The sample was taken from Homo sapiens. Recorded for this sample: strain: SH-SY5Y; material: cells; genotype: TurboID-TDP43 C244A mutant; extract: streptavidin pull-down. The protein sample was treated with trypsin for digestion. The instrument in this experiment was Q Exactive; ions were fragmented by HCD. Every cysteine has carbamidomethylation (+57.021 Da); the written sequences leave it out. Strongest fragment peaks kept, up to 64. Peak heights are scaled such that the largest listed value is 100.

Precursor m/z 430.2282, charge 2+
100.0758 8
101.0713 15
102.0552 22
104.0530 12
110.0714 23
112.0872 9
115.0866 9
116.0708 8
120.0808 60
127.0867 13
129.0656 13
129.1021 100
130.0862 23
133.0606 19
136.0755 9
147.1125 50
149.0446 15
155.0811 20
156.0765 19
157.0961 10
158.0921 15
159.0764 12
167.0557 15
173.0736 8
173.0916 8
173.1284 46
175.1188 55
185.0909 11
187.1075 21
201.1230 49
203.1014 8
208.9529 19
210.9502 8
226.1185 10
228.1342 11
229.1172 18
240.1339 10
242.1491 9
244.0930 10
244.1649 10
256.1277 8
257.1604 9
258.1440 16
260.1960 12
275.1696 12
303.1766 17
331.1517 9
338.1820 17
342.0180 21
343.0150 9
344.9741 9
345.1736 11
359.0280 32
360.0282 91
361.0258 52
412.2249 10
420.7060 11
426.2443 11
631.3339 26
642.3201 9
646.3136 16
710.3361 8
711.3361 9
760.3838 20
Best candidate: VEENIQK
Confidence in the match: fairly high
Could also be: none close
Molecular formula: C36H62N10O14
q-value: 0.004
Precursor neutral mass: 858.442 Da
Peak identities: 101.07 (immonium Q) | 102.06 (immonium E) | 129.10 (y1-H2O) | 130.09 (y1-NH3) | 147.11 (y1) | 201.12 (a2) | 229.12 (b2) | 257.16 (y2-H2O) | 258.14 (y2-NH3) | 275.17 (y2) | 631.33 (y5) | 760.38 (y6)